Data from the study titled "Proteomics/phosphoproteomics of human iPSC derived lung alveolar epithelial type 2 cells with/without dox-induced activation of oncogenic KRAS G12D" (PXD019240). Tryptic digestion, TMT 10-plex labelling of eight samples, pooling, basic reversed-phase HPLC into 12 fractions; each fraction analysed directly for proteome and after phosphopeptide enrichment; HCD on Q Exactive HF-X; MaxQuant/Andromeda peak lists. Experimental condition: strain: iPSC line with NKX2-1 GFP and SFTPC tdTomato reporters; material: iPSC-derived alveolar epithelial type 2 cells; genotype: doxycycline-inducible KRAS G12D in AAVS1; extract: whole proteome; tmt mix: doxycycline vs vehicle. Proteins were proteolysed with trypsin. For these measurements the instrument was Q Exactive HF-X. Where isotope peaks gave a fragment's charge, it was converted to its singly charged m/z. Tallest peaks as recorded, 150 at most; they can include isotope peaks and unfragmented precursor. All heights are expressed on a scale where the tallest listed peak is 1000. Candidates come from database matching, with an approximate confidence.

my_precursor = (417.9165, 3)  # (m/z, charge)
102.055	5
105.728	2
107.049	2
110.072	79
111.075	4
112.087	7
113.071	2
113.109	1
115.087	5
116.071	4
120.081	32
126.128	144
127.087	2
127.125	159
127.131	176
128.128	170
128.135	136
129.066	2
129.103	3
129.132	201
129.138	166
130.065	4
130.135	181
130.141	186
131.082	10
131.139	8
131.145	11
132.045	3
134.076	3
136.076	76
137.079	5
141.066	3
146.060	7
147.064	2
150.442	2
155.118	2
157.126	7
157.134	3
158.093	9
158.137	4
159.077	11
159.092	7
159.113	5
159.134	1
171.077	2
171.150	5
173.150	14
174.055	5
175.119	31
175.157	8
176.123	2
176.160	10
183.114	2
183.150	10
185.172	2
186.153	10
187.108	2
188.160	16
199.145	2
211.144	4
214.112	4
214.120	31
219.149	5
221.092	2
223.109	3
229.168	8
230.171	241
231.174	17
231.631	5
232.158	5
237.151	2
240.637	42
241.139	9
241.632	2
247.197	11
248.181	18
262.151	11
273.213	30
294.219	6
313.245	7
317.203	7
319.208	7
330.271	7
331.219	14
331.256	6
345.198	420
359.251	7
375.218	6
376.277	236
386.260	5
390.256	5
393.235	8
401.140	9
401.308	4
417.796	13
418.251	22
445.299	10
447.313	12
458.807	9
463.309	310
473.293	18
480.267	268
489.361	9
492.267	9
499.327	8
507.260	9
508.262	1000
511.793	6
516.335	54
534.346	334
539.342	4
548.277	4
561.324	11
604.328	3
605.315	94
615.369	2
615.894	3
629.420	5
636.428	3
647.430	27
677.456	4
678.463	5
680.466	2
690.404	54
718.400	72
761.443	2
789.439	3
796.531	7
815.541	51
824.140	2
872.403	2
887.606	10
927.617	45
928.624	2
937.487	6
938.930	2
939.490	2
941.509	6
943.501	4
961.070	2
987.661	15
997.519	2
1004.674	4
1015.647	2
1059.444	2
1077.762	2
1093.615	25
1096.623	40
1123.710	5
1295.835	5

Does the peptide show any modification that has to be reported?
Yes, this peptide has a TMT 6/10/11-plex tag on the N-terminus and a TMT 6/10/11-plex tag on K7.

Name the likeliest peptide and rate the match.
(tmt)-DYPLASK(tmt) (0.99)

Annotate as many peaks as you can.
reporter = 126.128, reporter = 127.125, reporter = 127.131, reporter = 128.128, reporter = 128.135, reporter = 129.132, reporter = 129.138, reporter = 130.135, reporter = 130.141, internal AS-CO = 131.082, reporter = 131.139, reporter = 131.145, immonium Y = 136.076, immonium Y iso1 = 137.079, internal AS-H2O = 141.066, internal AS = 159.077, internal PL-CO = 183.150, internal PL = 211.144, tag ion = 230.171, tag ion iso1 = 231.174, y2²⁺ = 232.158, a1 = 317.203, b1 = 345.198, y1-NH3 = 359.251, y1 = 376.277, y2-H2O = 445.299, y2 = 463.309, a2 = 480.267, b2 = 508.262, y3-H2O = 516.335, y3 = 534.346, b3 = 605.315, y4-H2O = 629.420, y4 = 647.430, a4 = 690.404, b4 = 718.400, a5 = 761.443, b5 = 789.439

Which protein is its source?
Inosine-5'-monophosphate dehydrogenase 1 (IMPDH1, P20839), residues 232 to 238 (not unique: other genes encoding it, 1).

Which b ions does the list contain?
b1, b2, b3, b4 and b5.

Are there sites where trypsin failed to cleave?
No site was missed.

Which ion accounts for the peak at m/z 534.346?
m/z 534.346 is identified as y3, representing the last 3 residues (ASK), charge 1+.